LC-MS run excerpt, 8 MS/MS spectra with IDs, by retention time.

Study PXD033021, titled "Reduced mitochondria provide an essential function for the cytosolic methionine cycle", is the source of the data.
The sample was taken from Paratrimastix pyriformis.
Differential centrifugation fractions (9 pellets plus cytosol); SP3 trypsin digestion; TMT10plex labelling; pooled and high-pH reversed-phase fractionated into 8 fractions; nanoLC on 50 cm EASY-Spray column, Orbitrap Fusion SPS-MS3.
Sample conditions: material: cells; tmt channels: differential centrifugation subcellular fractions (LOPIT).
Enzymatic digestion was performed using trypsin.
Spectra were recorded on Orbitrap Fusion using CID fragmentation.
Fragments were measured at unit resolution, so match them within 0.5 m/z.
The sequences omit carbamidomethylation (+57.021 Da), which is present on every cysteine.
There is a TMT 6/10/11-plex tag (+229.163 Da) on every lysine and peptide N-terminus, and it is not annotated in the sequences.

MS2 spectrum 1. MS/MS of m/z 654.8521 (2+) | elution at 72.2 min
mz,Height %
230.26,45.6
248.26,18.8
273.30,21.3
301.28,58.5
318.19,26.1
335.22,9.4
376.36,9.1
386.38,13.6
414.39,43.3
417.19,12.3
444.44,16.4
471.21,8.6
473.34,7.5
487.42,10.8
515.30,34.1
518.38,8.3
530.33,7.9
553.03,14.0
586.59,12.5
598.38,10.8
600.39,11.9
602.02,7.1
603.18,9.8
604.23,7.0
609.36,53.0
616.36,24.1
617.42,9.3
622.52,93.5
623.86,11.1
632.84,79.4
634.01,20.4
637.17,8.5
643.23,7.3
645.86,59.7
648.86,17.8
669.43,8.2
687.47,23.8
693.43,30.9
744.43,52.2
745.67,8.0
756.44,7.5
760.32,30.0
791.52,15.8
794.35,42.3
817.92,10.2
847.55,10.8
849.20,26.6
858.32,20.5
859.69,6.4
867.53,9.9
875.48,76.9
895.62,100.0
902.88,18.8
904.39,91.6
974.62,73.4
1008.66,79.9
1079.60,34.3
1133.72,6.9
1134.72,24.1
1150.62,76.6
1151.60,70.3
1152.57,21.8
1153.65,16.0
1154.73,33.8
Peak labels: 273.30 = a1; 301.28 = b1; 318.19 = y2-NH3; 335.22 = y2; 386.38 = a2; 414.39 = b2; 417.19 = y3-NH3; 487.42 = a3; 515.30 = b3; 598.38 = b4-H2O; 616.36 = b4; 617.42 = b4 isotope; 622.52 = y5; 645.86 = parent-H2O^2; 669.43 = b5-H2O; 687.47 = b5; 693.43 = y6; 744.43 = b6; 794.35 = y7; 875.48 = b7; 895.62 = y8; 974.62 = b8; 1008.66 = y9; 1134.72 = b9
Matches:
  ALTTAGMVCR: almost certain
Protein match: F-box domain-containing protein (PAPYR_180, A0ABQ8UV29)

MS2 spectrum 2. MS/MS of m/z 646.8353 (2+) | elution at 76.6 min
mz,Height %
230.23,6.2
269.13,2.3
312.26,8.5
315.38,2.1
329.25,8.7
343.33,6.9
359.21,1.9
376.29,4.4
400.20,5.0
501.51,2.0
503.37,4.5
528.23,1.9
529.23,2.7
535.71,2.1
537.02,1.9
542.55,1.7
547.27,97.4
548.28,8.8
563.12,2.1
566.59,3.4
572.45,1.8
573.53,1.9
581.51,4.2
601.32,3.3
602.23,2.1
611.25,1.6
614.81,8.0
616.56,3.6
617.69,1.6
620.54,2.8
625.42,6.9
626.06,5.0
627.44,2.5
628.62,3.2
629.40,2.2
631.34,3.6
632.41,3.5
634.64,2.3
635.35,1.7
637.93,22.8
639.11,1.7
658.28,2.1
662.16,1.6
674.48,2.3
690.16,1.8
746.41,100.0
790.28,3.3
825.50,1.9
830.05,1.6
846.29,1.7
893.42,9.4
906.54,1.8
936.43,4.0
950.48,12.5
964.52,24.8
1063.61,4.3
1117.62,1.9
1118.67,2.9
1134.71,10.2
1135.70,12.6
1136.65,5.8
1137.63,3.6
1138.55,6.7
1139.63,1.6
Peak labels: 312.26 = y3-NH3; 315.38 = a1; 329.25 = y3; 343.33 = b1; 400.20 = y4; 503.37 = b2; 547.27 = y5; 548.28 = y5 isotope; 631.34 = b3; 637.93 = parent-H2O^2; 746.41 = b4; 893.42 = b5; 950.48 = y8; 964.52 = b6; 1118.67 = b8
Matches:
  LCQDFAPGR: almost certain
Protein match: MmpL efflux pump (PAPYR_5519, A0ABQ8UK02)

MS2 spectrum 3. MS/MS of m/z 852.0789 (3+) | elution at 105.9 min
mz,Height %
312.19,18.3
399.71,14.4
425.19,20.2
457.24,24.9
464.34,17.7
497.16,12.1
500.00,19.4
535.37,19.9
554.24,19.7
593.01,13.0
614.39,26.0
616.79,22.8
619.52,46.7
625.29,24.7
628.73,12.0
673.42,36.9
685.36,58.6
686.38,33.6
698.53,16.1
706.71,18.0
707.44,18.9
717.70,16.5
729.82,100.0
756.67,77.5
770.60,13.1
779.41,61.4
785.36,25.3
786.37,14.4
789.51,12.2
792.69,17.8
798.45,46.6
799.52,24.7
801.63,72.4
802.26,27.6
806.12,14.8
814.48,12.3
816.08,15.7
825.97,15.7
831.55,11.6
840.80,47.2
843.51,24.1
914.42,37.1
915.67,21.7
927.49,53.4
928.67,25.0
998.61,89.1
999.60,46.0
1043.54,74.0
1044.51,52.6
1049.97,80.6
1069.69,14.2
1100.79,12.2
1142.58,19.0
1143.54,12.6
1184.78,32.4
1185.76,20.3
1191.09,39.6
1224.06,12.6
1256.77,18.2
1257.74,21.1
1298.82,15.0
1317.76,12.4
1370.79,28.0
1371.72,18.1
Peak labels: 312.19 = y2; 425.19 = y3; 500.00 = b8^2; 554.24 = y4; 593.01 = b9^2; 614.39 = b4; 625.29 = y5; 628.73 = y10^2; 685.36 = b5; 686.38 = b5 isotope; 756.67 = b12^2; 785.36 = y6; 786.37 = y6 isotope; 798.45 = b6; 799.52 = b6 isotope; 814.48 = y13^2; 914.42 = y7; 927.49 = b7; 928.67 = b7 isotope; 998.61 = b8; 999.60 = b8 isotope; 1043.54 = y8; 1044.51 = y8 isotope; 1142.58 = y9; 1143.54 = y9 isotope; 1184.78 = b9; 1185.76 = b9 isotope; 1298.82 = b10
Matches:
  ESPAALEAWNNVEECAEIHR: almost certain
Protein match: Uncharacterized protein (PAPYR_1802, A0ABQ8US66)

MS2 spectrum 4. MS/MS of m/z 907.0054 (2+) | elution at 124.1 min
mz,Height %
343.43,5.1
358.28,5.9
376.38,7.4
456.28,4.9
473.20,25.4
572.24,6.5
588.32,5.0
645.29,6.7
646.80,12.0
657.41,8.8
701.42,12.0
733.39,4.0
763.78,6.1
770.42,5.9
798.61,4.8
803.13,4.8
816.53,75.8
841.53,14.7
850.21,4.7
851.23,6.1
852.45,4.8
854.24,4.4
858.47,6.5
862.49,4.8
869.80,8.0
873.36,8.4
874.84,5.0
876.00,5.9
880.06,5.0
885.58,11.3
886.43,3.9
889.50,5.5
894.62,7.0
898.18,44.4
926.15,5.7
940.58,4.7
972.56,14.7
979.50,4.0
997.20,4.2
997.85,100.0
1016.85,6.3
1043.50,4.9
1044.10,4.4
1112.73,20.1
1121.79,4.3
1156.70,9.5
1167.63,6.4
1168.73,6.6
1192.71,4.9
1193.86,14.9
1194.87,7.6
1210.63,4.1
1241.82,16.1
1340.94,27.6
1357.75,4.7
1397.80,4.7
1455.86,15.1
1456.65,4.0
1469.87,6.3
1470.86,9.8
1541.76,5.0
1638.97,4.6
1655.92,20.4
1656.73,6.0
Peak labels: 358.28 = b1; 456.28 = b2-NH3; 473.20 = b2; 572.24 = b3; 657.41 = y7; 701.42 = b4; 770.42 = y8; 798.61 = b5-H2O; 816.53 = b5; 841.53 = y9; 873.36 = b6; 898.18 = parent-H2O^2; 940.58 = y10; 972.56 = b7; 997.85 = y11; 1043.50 = b8; 1112.73 = y12; 1156.70 = b9; 1241.82 = y13; 1340.94 = y14; 1397.80 = b12; 1455.86 = y15; 1638.97 = b15
Matches:
  QDVEDGVALGALGALR: almost certain
Protein match: Cilia- and flagella-associated protein 157 (PAPYR_6818, A0ABQ8UEL0)

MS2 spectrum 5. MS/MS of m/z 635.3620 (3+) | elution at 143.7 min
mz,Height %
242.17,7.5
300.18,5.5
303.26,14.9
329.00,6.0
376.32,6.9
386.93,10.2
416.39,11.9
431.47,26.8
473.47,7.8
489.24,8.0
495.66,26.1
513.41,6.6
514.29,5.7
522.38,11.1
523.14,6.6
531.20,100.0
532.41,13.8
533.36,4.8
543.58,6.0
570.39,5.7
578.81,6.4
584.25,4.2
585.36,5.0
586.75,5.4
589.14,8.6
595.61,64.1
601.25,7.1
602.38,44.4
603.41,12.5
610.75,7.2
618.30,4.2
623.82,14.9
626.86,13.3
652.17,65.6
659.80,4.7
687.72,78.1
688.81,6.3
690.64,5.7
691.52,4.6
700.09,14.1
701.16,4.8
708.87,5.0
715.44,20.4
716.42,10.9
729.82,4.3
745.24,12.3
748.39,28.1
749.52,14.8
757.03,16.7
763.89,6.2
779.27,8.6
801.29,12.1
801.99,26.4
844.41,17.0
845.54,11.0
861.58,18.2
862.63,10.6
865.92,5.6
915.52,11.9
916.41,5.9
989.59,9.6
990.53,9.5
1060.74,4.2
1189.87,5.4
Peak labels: 303.26 = y2; 416.39 = y3; 431.47 = b5^2; 522.38 = b2 or y9^2; 531.20 = y4; 578.81 = y10^2; 584.25 = y5-H2O; 585.36 = y5-NH3; 595.61 = b8^2; 602.38 = y5; 603.41 = y5 isotope; 652.17 = b9^2; 687.72 = b10^2; 715.44 = y6; 716.42 = y6 isotope; 745.24 = b11^2; 748.39 = b4; 749.52 = b4 isotope; 844.41 = y7; 845.54 = y7 isotope; 861.58 = b5; 862.63 = b5 isotope; 915.52 = y8; 916.41 = y8 isotope; 989.59 = b6; 1060.74 = b7; 1189.87 = b8
Matches:
  EYLLLQAELADLQR: almost certain
Protein match: RING-type domain-containing protein (PAPYR_3842, A0ABQ8UQ10)

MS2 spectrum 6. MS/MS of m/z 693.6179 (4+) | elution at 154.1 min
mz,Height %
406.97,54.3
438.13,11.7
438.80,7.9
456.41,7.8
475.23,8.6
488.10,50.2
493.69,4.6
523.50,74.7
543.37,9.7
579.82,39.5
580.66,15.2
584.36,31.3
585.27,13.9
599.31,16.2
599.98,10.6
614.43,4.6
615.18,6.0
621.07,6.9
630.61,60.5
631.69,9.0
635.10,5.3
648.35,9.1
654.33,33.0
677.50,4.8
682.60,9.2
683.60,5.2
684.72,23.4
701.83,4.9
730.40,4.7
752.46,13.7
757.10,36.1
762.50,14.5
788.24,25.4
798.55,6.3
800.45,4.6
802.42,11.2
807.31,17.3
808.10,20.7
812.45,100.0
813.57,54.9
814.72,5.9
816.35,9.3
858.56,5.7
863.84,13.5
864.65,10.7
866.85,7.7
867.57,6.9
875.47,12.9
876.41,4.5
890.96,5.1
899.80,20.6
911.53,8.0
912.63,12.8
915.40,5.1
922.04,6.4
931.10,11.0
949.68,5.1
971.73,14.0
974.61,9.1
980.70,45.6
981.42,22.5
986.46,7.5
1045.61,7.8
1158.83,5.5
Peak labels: 406.97 = y7^2; 456.41 = y8^2; 523.50 = b8^2; 584.36 = y5; 585.27 = y5 isotope; 599.31 = y11^2; 630.61 = b10^2; 635.10 = y12^2; 752.46 = b12^2; 757.10 = y14^2; 762.50 = b5; 788.24 = b13^2; 807.31 = y15^2 or b14-H2O^2; 812.45 = y7; 813.57 = y7 isotope; 816.35 = b14^2; 863.84 = y16^2; 866.85 = b15^2; 875.47 = b6; 876.41 = b6 isotope; 899.80 = y17^2; 911.53 = y8; 922.04 = b16-H2O^2; 931.10 = b16^2; 971.73 = b17-H2O^2; 974.61 = b7; 980.70 = b17^2; 1045.61 = b8; 1158.83 = b9
Matches:
  AMCLGIVAITDEAGTQVPMPLAQR: highly likely
Protein match: Uncharacterized protein (PAPYR_4138, A0ABQ8UKK4)

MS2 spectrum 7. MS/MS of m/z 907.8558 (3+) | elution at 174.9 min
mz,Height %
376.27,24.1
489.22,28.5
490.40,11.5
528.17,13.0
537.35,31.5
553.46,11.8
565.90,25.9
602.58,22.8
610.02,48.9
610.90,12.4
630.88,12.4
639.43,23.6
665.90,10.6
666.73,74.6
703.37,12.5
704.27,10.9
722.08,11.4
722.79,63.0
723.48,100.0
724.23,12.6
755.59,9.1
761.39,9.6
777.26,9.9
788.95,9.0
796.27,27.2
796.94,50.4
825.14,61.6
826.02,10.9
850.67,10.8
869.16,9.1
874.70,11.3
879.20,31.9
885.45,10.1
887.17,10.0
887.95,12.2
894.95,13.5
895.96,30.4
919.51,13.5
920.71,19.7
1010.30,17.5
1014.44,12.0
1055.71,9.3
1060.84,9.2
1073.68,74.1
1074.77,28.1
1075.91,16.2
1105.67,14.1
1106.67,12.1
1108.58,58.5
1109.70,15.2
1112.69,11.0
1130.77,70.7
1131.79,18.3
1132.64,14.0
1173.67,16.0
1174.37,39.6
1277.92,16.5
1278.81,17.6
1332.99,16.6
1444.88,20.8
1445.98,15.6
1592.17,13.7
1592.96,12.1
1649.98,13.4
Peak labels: 376.27 = y1; 537.35 = y8^2; 565.90 = y9^2; 602.58 = y3; 610.02 = b8^2; 639.43 = y10^2; 703.37 = y4; 722.79 = b10^2; 796.94 = b11^2; 825.14 = b12^2; 919.51 = y6; 1010.30 = b16^2; 1055.71 = y8-H2O; 1060.84 = b17^2; 1073.68 = y8; 1074.77 = y8 isotope; 1105.67 = b7; 1106.67 = b7 isotope; 1108.58 = y18^2; 1112.69 = y9-H2O; 1130.77 = y9; 1131.79 = y9 isotope; 1173.67 = b19^2; 1277.92 = y10; 1444.88 = b10; 1445.98 = b10 isotope
Matches:
  LYNQDLEILIFGPGDTTILK: almost certain
Protein match: Emp24/gp25L/p24 family protein (PAPYR_7325, A0ABQ8UFQ6)

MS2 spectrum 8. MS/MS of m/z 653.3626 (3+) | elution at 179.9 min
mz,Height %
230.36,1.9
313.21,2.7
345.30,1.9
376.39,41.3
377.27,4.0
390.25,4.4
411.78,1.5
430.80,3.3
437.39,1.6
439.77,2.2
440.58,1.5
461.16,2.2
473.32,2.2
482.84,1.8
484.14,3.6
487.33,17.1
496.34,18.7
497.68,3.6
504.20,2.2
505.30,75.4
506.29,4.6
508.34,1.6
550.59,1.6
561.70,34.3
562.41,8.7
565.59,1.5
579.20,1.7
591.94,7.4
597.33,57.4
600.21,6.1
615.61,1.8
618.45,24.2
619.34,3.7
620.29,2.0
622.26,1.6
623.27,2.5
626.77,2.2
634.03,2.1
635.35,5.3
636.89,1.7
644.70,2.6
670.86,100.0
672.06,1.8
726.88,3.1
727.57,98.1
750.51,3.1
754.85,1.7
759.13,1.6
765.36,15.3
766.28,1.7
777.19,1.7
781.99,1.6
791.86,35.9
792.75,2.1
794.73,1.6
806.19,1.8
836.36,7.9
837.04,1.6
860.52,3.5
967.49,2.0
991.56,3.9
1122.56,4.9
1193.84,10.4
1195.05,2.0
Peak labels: 376.39 = y1; 377.27 = y1 isotope; 430.80 = b6-H2O^2; 439.77 = b6^2; 473.32 = a3; 487.33 = y2-H2O or b7-H2O^2; 496.34 = b7^2; 505.30 = y2; 506.29 = y2 isotope; 561.70 = b8^2; 597.33 = b9^2; 618.45 = y3; 619.34 = y3 isotope; 670.86 = b10^2; 727.57 = b11^2; 765.36 = y4 or y11^2; 791.86 = b12^2; 836.36 = y5; 860.52 = b6-H2O; 991.56 = b7; 1122.56 = b8; 1193.84 = b9
Matches:
  EAAFETLMAFLEK: almost certain
Protein match: General vesicular transport factor (PAPYR_4692, A0ABQ8UJJ9)